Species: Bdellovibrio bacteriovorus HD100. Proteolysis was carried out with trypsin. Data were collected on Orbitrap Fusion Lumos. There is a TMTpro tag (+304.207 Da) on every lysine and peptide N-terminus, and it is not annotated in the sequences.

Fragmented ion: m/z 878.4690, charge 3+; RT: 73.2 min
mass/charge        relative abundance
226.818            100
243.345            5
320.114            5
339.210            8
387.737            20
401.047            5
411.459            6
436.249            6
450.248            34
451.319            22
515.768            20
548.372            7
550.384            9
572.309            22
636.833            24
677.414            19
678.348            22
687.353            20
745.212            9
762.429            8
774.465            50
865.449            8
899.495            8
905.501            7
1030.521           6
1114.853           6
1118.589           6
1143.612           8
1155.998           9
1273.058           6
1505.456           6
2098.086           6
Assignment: TVQEHMIETLQNMPPEK 99%
Formula: C102[13C]14H191N25[15N]4O35S2
Precursor error: +0.1 ppm
Intensity explained: 60%
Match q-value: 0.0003
Organism: Bdellovibrio bacteriovorus
Measured neutral mass: 2632.385 Da
Order not shown by the fragments: T1-E4, L10-N12, P15-E16
Peak assignments:
m/z 339.21: y3^2
m/z 387.74: y4^2
m/z 450.25: b5^2
m/z 451.32: y1
m/z 515.77: b6^2
m/z 572.31: b7^2
m/z 636.83: b8^2
m/z 677.41: y3
m/z 678.35: b9-H2O^2
m/z 687.35: b9^2
m/z 762.43: b4
m/z 774.47: y4
m/z 899.50: b5
m/z 905.50: y5
m/z 1030.52: b6
m/z 1143.61: b7